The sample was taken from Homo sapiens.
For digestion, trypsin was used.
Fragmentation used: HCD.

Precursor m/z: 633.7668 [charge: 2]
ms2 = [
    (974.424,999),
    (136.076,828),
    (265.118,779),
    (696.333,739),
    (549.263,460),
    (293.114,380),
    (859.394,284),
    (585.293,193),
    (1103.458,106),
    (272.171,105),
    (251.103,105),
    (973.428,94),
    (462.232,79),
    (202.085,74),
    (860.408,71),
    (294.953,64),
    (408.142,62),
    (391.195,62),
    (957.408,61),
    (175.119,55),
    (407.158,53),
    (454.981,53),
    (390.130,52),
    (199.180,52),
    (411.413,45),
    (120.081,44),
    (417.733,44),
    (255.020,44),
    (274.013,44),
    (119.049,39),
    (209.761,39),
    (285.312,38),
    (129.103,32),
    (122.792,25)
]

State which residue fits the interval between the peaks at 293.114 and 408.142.
Difference 115.028, in line with asparagine (N) with deamidation (residue mass 115.027).

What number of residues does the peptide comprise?
A total of 10 residues.

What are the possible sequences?
YEN(deam)YFSASER
ID confidence: 0.99

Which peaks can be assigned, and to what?
175.119 (y1); 391.195 (y3); 462.232 (y4); 549.263 (y5); 696.333 (y6); 859.394 (y7); 974.424 (y8); 1103.458 (y9); 293.114 (b2); 408.142 (b3); 390.130 (b3-H2O); 265.118 (a2); 120.081 (immonium F); 136.076 (immonium Y)

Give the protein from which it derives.
Homeobox expressed in ES cells 1 (HESX1, Q9UBX0), residues 87 to 96.

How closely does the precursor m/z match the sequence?
The m/z should be 633.7673 in theory, so the error is -0.8 ppm.

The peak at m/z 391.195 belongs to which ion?
mz=391.195; ion=y3; description=the last 3 residues (SER), charge 1+